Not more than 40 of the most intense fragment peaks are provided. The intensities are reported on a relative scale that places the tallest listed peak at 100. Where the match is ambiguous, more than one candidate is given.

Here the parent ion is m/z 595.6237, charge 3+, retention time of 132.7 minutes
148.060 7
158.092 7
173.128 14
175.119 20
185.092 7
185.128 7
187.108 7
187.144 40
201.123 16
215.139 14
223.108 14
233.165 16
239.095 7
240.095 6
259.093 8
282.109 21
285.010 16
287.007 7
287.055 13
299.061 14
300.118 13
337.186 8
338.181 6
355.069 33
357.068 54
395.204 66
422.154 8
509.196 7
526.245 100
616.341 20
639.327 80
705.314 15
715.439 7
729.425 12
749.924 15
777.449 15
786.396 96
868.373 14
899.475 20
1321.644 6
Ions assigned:
175.12 → y1
338.18 → y2
395.20 → y3
526.25 → y4
639.33 → y5
786.40 → y6
899.48 → y7
215.14 → b2
158.09 → y1-NH3
705.31 → b6-H2O
868.37 → b7-H2O
187.14 → a2
173.13 → int. LS-CO
201.12 → int. LS
259.09 → int. EE
422.15 → int. YEE
Best match: TLSYEEYLFLMGYR (prob. 0.99)
Mods: none
Molecular formula: C84H121N17O24S
Theoretical neutral mass: 1783.8491 Da
Precursor mass error: +0.1 ppm
Intensity explained: 61%
Bonds covered: 8 of 13
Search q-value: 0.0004
Taxon: Bdellovibrio bacteriovorus
Observed mass: 1783.849 Da
Order taken from the database: T1-L2, S3-Y7

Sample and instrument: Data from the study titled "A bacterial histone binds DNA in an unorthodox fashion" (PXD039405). Protease: trypsin. The peptide ions were fragmented by HCD.